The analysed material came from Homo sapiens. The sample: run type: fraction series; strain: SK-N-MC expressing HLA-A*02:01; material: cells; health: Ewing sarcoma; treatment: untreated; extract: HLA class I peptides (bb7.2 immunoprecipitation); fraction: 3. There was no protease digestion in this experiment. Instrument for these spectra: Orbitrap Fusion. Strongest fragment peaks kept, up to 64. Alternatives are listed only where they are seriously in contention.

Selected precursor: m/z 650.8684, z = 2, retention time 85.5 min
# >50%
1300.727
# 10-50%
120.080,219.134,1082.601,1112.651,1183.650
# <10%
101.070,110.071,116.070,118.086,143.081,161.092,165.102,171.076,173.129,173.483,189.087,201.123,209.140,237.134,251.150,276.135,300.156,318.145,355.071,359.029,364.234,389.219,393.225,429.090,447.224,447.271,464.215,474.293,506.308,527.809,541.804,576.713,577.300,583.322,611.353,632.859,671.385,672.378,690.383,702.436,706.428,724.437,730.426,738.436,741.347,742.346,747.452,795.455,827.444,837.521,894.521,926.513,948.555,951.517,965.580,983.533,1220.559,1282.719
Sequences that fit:
1. STFQLLHVGVTV (secure)
Chemical formula: C60H97N15O17; Error: +2.7 ppm; Intensity explained: 82%; Protein match: Centrosomal protein of 97 kDa (CEP97, Q8IW35); Species: Homo sapiens; Observed mass: 1299.722 Da; Order not shown by the fragments: S1-T2
Ions assigned: parent at 1300.727, b10 at 1082.601, b11 at 1183.650, F immonium at 120.080, y2 at 219.134, y10 at 1112.651, b9 at 983.533, y6 at 611.353, y8 at 837.521, y9 at 965.580, int. FQ at 276.135, y7 at 724.437, b7 at 827.444, b8 at 926.513, b5 at 577.300, b3-H2O at 318.145, y9-NH3 at 948.555, H immonium at 110.071, b6 at 690.383, b2 at 189.087, int. LH at 251.150, a2 at 161.092, int. HV-CO at 209.140, y5 at 474.293, y2-H2O at 201.123, int. HV at 237.134, b4 at 464.215, int. LLH at 364.234, b10²⁺ at 541.804, int. FQL at 389.219, Q immonium at 101.070, y1 at 118.086, b11-H2O²⁺ at 583.322, b6-H2O at 672.378, b2-H2O at 171.076, int. HVGV at 393.225, y7-H2O at 706.428